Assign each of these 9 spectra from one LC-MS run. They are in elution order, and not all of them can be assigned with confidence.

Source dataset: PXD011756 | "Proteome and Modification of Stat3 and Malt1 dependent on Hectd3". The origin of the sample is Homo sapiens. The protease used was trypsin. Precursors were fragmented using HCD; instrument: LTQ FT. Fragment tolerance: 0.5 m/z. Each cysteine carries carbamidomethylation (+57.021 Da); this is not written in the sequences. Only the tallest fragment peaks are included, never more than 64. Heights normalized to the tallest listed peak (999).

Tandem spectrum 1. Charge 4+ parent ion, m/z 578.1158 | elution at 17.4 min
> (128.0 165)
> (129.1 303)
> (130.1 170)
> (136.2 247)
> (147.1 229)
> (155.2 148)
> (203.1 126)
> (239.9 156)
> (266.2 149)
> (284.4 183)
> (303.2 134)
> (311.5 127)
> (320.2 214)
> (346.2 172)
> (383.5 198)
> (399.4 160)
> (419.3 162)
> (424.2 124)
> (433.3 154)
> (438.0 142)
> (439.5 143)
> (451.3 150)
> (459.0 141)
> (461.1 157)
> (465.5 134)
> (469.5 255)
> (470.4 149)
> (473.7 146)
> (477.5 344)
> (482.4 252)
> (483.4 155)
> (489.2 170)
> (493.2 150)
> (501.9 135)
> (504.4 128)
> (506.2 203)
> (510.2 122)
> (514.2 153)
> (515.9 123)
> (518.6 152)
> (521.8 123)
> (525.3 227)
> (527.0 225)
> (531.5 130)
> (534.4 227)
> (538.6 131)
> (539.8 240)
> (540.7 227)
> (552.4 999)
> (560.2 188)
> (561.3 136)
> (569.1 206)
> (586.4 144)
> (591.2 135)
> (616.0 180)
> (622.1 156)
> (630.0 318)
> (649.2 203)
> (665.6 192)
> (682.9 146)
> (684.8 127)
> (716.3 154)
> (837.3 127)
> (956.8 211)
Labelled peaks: nothing assigned
Best hit: not identified

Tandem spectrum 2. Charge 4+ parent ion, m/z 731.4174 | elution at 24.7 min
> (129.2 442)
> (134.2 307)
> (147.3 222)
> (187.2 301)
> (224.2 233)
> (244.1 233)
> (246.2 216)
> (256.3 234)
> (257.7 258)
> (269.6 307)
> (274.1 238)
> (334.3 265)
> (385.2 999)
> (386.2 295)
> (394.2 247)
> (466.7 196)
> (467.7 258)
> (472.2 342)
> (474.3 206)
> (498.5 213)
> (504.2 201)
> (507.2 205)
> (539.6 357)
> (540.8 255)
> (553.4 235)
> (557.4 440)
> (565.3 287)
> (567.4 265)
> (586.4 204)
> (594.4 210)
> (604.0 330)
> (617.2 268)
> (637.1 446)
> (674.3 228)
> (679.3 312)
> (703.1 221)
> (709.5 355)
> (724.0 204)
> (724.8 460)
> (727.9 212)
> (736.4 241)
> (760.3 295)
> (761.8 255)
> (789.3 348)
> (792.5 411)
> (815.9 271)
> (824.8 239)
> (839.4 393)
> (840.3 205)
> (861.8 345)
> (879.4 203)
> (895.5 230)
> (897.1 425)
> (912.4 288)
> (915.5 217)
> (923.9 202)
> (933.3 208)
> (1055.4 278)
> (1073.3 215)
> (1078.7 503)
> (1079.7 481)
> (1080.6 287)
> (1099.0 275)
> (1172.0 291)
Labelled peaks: nothing assigned
Best hit: no confident match

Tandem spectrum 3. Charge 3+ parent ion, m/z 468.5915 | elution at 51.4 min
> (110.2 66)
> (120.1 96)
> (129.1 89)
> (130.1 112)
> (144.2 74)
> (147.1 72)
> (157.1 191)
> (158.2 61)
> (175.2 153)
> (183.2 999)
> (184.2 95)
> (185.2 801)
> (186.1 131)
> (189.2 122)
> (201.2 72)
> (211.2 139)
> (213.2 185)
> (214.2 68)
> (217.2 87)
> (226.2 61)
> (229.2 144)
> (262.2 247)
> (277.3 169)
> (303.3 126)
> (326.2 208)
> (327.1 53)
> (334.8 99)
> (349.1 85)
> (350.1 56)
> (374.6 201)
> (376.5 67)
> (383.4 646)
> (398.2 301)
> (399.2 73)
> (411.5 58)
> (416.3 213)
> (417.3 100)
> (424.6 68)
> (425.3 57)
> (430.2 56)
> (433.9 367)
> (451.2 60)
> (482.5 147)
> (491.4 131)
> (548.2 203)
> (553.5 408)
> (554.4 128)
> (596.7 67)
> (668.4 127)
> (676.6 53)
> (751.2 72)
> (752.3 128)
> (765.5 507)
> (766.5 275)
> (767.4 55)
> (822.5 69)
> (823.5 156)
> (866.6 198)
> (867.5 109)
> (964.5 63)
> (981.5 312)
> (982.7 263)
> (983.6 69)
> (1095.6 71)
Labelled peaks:
y1: 175.2
y2: 303.3
y3: 416.3
y4: 553.5
y4 2+: 277.3
y5: 668.4
y5 2+: 334.8
y6: 765.5
y6 2+: 383.4
y7: 866.6
y7 2+: 433.9
y8: 981.5
y8 2+: 491.4
y9 2+: 548.2
y10 2+: 596.7
b2: 213.2
y1-H2O: 157.1
y8-NH3: 964.5
a2: 185.2
y10 3+ or y3-H2O: 398.2
H immonium: 110.2
y4 iso1: 554.4
y6 iso1: 766.5
y7 iso1: 867.5
Best hit: LVPIDTPN(deam)HLQR
Confidence in the match: 0.98
Modifications: deamidation on N8
Mass error: -3.0 ppm
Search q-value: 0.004

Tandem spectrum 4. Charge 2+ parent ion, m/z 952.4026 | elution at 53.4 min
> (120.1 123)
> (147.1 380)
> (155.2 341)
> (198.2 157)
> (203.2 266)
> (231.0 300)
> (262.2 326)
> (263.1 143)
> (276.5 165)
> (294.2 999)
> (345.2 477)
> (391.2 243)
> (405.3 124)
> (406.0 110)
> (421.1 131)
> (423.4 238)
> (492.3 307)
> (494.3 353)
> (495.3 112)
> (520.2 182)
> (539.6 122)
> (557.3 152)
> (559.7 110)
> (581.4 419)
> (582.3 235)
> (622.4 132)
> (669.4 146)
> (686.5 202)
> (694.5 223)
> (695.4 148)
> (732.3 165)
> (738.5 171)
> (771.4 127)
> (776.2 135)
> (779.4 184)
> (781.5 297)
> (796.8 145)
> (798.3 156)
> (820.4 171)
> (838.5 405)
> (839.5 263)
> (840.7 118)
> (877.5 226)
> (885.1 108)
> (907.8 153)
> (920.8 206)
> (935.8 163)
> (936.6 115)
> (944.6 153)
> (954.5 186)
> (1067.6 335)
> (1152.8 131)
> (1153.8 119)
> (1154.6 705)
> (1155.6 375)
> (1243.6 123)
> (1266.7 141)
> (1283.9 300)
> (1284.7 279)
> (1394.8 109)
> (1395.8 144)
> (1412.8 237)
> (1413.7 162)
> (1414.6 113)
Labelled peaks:
y1: 147.1
y2: 294.2
y3: 423.4
y4: 494.3
y5: 581.4
y6: 694.5
y7: 781.5
y8: 838.5
y10: 1067.6
y11: 1154.6
y12: 1283.9
y13: 1412.8
b4: 492.3
y3-H2O: 405.3
y9-NH3: 936.6
y12-NH3: 1266.7
b6-H2O: 732.3
b7-NH3: 820.4
F immonium: 120.1
y4 iso1: 495.3
y8 iso1: 839.5
y11 iso1: 1155.6
y12 iso1: 1284.7
y13 iso1: 1413.7
Best hit: VM(ox)NMEESNN(deam)GSLSAEFK
Confidence in the match: 0.90
Competing matches: VM(ox)NMEESN(deam)NGSLSAEFK [0.05]
The site of the modification is ambiguous.
Modifications: oxidation on M2 and deamidation on N9
Mass error: -3.6 ppm

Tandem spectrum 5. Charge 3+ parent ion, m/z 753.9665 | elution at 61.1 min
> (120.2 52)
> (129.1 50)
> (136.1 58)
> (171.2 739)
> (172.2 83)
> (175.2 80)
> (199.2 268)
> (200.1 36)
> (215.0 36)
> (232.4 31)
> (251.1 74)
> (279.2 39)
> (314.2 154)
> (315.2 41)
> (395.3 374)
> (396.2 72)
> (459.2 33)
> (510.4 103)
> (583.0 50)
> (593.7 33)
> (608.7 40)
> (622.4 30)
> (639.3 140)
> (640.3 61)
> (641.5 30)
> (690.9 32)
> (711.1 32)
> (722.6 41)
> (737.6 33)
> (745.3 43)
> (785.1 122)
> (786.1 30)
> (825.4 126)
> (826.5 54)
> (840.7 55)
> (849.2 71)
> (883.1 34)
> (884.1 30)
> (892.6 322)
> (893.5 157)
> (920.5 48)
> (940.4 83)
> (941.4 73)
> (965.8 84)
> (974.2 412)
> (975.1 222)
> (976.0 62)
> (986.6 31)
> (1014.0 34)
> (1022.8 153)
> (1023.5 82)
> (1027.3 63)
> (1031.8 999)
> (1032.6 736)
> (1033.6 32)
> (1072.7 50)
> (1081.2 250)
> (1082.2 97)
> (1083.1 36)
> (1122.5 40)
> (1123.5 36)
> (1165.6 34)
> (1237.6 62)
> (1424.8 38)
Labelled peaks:
y1: 175.2
y3: 395.3
y4: 510.4
y5: 639.3
y7: 825.4
y8: 940.4
y10 2+: 583.0
y13 2+: 785.1
y15 2+: 892.6
y16 2+: 974.2
y17 2+: 1031.8
y18 2+: 1081.2
b2: 199.2
b3: 314.2
b4-H2O: 459.2
b10-H2O: 1165.6
a2: 171.2
y17-H2O 2+ or y17-NH3 2+: 1022.8
F immonium: 120.2
Y immonium: 136.1
y3 iso1: 396.2
y5 iso1: 640.3
y7 iso1: 826.5
Best hit: VVDYSQFQESDDADEDYGR plus a sodium ion in place of a proton (+21.982 Da), site not determined
Confidence in the match: 0.90

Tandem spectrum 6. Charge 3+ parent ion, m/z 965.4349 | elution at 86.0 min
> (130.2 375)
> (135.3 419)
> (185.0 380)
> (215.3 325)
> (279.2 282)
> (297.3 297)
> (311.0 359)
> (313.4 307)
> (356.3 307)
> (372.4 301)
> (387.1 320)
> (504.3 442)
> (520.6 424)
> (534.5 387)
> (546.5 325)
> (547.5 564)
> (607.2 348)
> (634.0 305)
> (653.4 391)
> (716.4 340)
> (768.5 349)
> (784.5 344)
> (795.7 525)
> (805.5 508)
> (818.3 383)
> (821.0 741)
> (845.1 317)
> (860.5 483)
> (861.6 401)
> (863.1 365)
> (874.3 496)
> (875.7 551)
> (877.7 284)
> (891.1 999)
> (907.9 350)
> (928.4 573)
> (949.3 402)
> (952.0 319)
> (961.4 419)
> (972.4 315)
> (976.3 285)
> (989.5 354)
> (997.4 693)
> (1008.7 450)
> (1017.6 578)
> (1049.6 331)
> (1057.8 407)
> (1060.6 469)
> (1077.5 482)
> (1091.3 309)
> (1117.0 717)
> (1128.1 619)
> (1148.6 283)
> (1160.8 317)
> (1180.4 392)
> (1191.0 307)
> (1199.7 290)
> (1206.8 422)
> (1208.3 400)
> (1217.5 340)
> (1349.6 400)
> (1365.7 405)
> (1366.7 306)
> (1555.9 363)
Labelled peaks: nothing assigned
Best hit: unassigned

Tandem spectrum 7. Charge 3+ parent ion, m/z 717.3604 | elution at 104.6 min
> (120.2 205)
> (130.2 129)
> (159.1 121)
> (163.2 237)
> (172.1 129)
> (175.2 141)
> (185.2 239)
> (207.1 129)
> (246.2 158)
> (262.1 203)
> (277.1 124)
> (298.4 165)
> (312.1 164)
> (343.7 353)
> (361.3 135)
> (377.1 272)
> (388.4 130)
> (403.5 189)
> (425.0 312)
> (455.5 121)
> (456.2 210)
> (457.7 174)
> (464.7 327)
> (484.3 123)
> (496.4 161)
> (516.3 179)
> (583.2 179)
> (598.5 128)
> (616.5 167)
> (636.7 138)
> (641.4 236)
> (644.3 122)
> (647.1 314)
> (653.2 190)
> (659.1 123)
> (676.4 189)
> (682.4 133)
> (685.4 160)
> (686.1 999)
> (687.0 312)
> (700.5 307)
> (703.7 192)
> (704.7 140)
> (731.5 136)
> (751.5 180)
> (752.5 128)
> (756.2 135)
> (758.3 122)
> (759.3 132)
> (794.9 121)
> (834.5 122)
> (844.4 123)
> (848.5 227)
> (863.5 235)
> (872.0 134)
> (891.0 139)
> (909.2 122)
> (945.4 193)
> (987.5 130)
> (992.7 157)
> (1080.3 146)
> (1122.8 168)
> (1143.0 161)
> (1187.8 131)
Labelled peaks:
y1: 175.2
y2: 262.1
y14 3+: 464.7
b16 2+: 794.9
b11 2+ or y17 3+: 583.2
y8-H2O or b15 2+: 759.3
Best hit: LSDSKVKSMTSAHGSASVNSR with an M+1 precursor
Confidence in the match: 0.55

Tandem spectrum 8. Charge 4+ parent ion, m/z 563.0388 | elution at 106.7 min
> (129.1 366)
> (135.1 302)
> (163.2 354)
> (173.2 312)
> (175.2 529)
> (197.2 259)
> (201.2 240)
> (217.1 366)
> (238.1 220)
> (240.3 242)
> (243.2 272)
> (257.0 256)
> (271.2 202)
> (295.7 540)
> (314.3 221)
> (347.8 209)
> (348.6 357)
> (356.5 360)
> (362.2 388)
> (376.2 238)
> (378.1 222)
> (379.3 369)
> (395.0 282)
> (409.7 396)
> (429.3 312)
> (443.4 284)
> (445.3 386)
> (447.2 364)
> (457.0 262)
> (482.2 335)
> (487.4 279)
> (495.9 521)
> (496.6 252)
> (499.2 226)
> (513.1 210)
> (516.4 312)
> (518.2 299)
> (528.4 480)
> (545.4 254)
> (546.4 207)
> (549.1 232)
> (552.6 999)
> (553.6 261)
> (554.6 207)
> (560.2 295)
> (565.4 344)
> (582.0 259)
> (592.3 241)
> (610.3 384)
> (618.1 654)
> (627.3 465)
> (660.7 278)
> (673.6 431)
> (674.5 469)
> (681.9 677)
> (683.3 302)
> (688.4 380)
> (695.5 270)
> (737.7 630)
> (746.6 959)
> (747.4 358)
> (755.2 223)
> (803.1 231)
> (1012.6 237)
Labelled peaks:
y1: 175.2
y8 2+: 495.9
y9 2+: 552.6
y10 2+: 618.1
y11 2+: 681.9
y12 2+: 746.6
y13 2+: 803.1
b2: 257.0
b2 2+: 129.1
b4: 516.4
b6 2+: 379.3
b4-NH3: 499.2
Best hit: QKMQQLEQMLTALDQMRR with an M+1 precursor
Confidence in the match: 0.99
Modifications: none

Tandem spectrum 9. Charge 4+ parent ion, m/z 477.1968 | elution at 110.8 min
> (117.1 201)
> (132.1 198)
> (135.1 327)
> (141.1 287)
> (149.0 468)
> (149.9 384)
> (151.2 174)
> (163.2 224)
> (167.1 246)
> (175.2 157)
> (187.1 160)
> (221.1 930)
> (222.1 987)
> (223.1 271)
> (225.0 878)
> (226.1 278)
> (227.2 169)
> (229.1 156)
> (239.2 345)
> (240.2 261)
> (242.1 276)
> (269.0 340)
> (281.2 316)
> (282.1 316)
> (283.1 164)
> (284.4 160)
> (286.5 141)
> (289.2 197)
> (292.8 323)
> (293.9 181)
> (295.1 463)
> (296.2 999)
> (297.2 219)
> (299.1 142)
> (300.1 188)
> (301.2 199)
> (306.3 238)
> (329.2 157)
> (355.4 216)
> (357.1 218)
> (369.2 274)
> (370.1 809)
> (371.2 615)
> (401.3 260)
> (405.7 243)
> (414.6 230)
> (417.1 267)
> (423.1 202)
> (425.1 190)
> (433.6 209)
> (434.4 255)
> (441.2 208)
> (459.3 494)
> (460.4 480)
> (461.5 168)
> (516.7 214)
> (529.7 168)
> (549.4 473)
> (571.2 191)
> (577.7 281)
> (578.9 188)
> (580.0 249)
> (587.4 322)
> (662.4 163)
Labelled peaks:
y1: 175.2
y5: 549.4
b2-H2O: 167.1
Best hit: SPVDSLSSCSSSYDGSDR
Confidence in the match: 0.40